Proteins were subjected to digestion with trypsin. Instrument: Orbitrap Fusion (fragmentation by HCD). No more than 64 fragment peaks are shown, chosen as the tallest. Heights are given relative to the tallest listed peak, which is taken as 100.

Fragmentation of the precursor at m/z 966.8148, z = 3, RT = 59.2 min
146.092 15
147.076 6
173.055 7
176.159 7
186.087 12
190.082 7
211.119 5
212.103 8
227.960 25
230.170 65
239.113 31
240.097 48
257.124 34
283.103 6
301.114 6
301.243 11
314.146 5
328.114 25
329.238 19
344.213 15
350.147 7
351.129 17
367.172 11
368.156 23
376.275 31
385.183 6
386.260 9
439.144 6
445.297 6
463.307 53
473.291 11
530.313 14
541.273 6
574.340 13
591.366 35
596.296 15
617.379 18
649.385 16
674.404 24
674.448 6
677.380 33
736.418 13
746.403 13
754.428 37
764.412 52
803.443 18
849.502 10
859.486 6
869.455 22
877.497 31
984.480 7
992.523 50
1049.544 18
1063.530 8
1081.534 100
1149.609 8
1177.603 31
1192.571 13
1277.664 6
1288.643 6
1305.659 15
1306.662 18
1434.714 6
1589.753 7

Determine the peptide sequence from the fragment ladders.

The precursor has m/z 966.8148 and charge 3+, which gives a neutral mass of 2897.423 Da.

Reading from the C-terminal end, the y series starts at water plus a proton (19.018):
y1 376.275: +357.257 = K(+229.16)
y2 463.307: +87.032 = S
y3 591.366: +128.059 = Q
y4 754.428: +163.062 = Y
y5 869.455: +115.027 = D
y6 984.480: +115.025 = D
y7 1081.534: +97.054 = P
Step from the last y ion to MH+: 1816.90 = an unassigned stretch

The b series is read from the N-terminus and starts from a proton (1.007):
b1 329.238: +328.231 = V with the terminal +229.16
b2 386.260: +57.022 = G
b3 473.291: +87.031 = S
b4 530.313: +57.022 = G
b5 677.380: +147.067 = F
b6 764.412: +87.032 = S
b7 877.497: +113.085 = L/I
b8 992.523: +115.026 = D
b9 1049.544: +57.021 = G
b10 1177.603: +128.059 = Q
b11 1305.659: +128.056 = Q

Across the two ladders, b 1305.659 to the complement of y 1081.534: 512.24 = an unassigned stretch

Partial sequence: [+229.1629]-VGSGFSLDGQQ<gap 512.24>PDDYQSK[+229.1629]. Each L may be isoleucine.

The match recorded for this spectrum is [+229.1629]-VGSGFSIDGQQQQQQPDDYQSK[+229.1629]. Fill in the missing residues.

512.24 = QQQQ (calculated 512.234)
Total: 2897.420 Da calculated, 2897.423 Da from the precursor.

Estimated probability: 0.99
Ions assigned:
int(DG) 173.06
int(GQ) 186.09
intact tag 230.17
int(QQ) 257.12
int(DGQ) 301.11
a1 301.24
int(GQQ) 314.15
int(PDD) 328.11
b1 329.24
y1 376.28
int(QQQ) 385.18
b2 386.26
a3 445.30
y2 463.31
b3 473.29
b4 530.31
y7++ 541.27
y3-NH3 574.34
y3 591.37
y8-H2O++ 596.30
a5 649.39
b5 677.38
y4-H2O 736.42
b6-H2O 746.40
y4 754.43
b6 764.41
a7 849.50
b7-H2O 859.49
y5 869.46
b7 877.50
y6 984.48
b8 992.52
b9 1049.54
y7-H2O 1063.53
y7 1081.53
a10 1149.61
b10 1177.60
y8-NH3 1192.57
a11 1277.66
b11-NH3 1288.64
b11 1305.66
b11 isotope 1306.66